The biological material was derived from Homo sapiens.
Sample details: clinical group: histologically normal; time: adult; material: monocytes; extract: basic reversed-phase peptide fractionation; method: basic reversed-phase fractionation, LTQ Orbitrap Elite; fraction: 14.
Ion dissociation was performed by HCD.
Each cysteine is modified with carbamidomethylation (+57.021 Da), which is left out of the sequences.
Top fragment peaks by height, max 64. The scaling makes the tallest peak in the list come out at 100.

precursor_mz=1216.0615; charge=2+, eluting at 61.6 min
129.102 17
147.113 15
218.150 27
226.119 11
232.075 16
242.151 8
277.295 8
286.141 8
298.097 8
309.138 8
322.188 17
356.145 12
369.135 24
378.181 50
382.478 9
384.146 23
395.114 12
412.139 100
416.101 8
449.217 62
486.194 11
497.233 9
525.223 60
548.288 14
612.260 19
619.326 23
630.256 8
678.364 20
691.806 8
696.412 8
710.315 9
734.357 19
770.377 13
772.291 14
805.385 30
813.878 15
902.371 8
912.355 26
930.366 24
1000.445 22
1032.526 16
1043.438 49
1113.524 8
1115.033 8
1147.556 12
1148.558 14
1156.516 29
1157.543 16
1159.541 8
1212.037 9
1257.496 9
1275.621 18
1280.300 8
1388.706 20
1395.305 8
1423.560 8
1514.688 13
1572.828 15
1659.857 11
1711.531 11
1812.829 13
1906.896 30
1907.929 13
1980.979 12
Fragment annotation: 412.139 is b(3), 449.217 is y(4), 525.223 is b(4), 378.181 is y(3), 1043.438 is b(9), 1906.896 is y(18), 805.385 is y(8), 1156.516 is b(10), 218.150 is y(2), 912.355 is b(8)-H2O, 930.366 is b(8), 384.146 is a(3), 619.326 is y(6), 1388.706 is y(13), 612.260 is b(5), 734.357 is y(7), 1275.621 is y(12), 129.102 is y(1)-H2O, 1032.526 is y(10), 232.075 is int(AC), 813.878 is b(14)²⁺, 1572.828 is y(15), 147.113 is y(1), 772.291 is b(6), 1148.558 is y(11) iso1, 548.288 is y(5), 1812.829 is b(16), 1147.556 is y(11), 1659.857 is y(16), 497.233 is a(4), 691.806 is b(12)-NH3²⁺, 286.141 is int(DAV), 298.097 is int(CH), 902.371 is a(8), 242.151 is int(LQ)
ID: [Carbamyl]-ACHLSCSALLQDNIADAVACAK
Confidence in the match: 99%
Could also be: n/a
Share of listed intensity explained: 72%
Backbone bonds with an ion: 18 of 21
Species: Homo sapiens